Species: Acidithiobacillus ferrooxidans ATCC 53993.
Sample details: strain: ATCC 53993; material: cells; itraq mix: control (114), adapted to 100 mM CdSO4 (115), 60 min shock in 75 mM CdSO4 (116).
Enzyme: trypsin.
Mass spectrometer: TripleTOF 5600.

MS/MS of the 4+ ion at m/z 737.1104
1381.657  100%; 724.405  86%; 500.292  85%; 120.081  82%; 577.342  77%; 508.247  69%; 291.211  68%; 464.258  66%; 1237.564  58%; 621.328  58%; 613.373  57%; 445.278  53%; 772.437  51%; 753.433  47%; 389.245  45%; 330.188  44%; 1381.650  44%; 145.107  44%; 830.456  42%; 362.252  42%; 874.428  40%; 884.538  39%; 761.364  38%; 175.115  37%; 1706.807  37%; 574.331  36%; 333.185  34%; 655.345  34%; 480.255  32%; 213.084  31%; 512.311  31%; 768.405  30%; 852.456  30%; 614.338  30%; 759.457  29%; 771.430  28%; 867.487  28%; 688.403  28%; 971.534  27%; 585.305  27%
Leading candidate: [iTRAQ4plex]-SEFLFMNRPDIPDEEEQFLAFAR (very high)
Elemental formula: C131[13C]3H197N32[15N]O40S
Mass error: -2.1 ppm
Matched intensity: 45%
Bonds covered: 11 of 22
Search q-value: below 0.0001
Protein: Phosphoenolpyruvate-protein phosphotransferase (ptsP, A0A2W1KF51)
Location: 299-321
Measured neutral mass: 2944.412 Da
Order not shown by the fragments: S1-F3, M6-R8, P9-D10, I11-D13, A20-A22
Fragment matches: 175.115 [y1] | 464.258 [y4] | 577.342 [y5] | 724.405 [y6] | 852.456 [y7] | 508.247 [b3] | 621.328 [b4] | 768.405 [b5] | 585.305 [b8^2] | 1381.657 [b10] | 1706.807 [b13] | 333.185 [a2] | 480.255 [a3] | 213.084 [int. PD] | 120.081 [imm. F] | 145.107 [tag ion]